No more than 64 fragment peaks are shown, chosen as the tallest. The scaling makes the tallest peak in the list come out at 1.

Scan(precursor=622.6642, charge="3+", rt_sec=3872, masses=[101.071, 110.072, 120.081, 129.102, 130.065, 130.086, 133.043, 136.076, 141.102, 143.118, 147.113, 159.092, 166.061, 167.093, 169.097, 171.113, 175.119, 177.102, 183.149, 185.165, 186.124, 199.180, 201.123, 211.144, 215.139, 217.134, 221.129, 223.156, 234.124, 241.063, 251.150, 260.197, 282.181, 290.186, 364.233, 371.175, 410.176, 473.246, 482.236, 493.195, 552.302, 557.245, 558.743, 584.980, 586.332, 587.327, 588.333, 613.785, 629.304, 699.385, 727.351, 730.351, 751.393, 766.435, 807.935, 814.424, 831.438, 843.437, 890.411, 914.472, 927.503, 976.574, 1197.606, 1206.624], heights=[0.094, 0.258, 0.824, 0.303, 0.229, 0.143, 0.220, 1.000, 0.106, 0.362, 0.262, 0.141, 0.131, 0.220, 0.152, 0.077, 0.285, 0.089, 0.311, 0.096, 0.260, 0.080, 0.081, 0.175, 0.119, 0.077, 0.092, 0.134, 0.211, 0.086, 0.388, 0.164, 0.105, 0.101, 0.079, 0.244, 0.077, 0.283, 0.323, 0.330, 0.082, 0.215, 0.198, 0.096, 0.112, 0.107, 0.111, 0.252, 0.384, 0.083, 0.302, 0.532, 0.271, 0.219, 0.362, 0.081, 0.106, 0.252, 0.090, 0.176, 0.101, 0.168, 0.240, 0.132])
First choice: C[Carbamidomethyl]PLLK[Carbamidomethyl]PWALTFSYGR (more likely than not)
Measured neutral mass: 1864.971 Da
Annotation: 175.119 = y1+, 482.236 = y4+, 629.304 = y5+, 730.351 = y6+, 843.437 = y7+, 914.472 = y8+, 1197.606 = y10+, 371.175 = b3+, 766.435 = b6+, 133.043 = a1+, 120.081 = immonium F, 136.076 = immonium Y, 159.092 = immonium W

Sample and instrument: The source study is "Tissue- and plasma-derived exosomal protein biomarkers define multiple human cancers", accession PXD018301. Organisms in this study: Homo sapiens and Mus musculus. Experimental condition: strain: 4T1 (breast cancer cell line); material: exosomes from cell culture supernatant; extract: sequential ultracentrifugation, tryptic digest. The peptides come from proteins digested with trypsin. Peptide fragmentation: HCD.